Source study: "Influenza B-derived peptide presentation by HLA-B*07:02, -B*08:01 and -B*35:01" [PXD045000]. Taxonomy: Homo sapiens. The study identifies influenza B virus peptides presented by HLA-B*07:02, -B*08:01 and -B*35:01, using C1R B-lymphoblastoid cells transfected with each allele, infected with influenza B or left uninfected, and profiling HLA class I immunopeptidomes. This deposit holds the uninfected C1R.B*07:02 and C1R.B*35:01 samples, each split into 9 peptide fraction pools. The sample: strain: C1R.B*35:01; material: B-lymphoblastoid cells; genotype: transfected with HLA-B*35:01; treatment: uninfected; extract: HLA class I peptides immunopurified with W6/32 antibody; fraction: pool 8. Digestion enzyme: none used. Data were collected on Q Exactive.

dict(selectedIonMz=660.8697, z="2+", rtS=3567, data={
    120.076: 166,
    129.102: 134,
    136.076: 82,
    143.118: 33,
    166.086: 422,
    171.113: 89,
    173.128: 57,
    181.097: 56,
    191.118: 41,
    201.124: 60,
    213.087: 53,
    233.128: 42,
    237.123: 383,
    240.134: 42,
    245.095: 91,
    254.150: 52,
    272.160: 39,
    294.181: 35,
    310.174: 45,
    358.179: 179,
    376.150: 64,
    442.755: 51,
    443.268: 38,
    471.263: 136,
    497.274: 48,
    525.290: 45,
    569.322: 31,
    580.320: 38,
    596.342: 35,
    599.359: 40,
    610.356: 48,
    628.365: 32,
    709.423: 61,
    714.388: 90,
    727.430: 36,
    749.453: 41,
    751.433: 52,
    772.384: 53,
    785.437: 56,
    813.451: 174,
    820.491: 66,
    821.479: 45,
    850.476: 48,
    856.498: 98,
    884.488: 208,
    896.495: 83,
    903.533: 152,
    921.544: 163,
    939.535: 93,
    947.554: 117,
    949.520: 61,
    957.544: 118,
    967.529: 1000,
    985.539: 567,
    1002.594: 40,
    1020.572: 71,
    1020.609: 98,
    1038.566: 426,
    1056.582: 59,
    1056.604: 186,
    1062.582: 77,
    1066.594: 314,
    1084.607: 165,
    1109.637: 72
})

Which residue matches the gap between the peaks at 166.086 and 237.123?
Peak-to-peak difference 71.037; matches alanine (A), residue mass 71.037.

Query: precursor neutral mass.
The expression (m/z − 1.00728) × 2 evaluates to 1319.725 Da.

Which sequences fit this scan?
- M[Oxidation]PILKDVATVAF 99%

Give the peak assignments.
b9-18 at 967.529; b9 at 985.539; y1 at 166.086; y2 at 237.123; b10-18 at 1066.594; b8 at 884.488; b3 at 358.179; b7 at 813.451; b10 at 1084.607; b9-64 at 921.544; b4 at 471.263; a9 at 957.544; a8 at 856.498; b10-64 at 1020.609; b2 at 245.095; b6 at 714.388; int. VA at 171.113; b8-64 at 820.491; int. TV at 201.124; int. TV-28 at 173.128; b2-64 at 181.097; int. VAT-18 at 254.150; b7-64 at 749.453; b5 at 599.359; int. VAT at 272.160; a4 at 443.268; b3-64 at 294.181; int. VA-28 at 143.118; b11-18^2 at 569.322
Another precursor seems to contribute: YPDPVSIIQKY (2+), giving y2 at 310.174; b3 at 376.150; y6 at 751.433; b7 at 772.384; y8 at 947.554; y9 at 1062.582